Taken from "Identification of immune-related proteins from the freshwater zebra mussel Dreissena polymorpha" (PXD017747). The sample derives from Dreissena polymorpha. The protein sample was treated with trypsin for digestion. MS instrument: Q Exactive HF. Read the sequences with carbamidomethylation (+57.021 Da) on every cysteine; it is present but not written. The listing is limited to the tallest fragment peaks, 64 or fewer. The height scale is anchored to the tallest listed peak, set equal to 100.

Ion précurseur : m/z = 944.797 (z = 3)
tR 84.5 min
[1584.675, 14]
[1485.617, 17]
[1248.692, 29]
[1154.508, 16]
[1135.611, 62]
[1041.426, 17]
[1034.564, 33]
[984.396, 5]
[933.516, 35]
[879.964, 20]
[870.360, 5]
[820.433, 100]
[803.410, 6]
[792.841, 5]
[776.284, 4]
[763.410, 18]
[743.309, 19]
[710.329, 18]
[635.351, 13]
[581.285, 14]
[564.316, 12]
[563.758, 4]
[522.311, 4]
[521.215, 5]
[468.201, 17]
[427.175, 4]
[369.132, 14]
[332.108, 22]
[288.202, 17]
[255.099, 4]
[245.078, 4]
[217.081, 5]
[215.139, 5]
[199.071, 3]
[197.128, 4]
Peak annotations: int(IT-H2O) = 197.128, int(SE-H2O) = 199.071, int(IT) = 215.139, int(SE) = 217.081, int(ED) = 245.078, y2 = 288.202, int(SED) = 332.108, b3 = 369.132, b4 = 468.201, b10^2 = 521.215, y4 = 564.316, b5 = 581.285, y5 = 635.351, b6 = 710.329, b14^2 = 743.309, y6 = 763.410, b15^2 = 792.841, y7-NH3 = 803.410, y7 = 820.433, b7 = 870.360, y8 = 933.516, b9 = 984.396, y9 = 1034.564, b10 = 1041.426, y10 = 1135.611, b11 = 1154.508, y11 = 1248.692, b14 = 1485.617, b15 = 1584.675
Peptide call: ACHVLECGGGLSEDVITTIGQAFELR (prob. 0.99)
PTMs: only the fixed ones; Formula: C120H194N34O41S2; Monoisotopic mass: 2831.3582 Da; Intensity explained: 93%; Taxon: Dreissena polymorpha; Neutral mass: 2831.369 Da; Order not fixed by the main ion series: A1-H3, S12-D14, F23-E24, L25-R26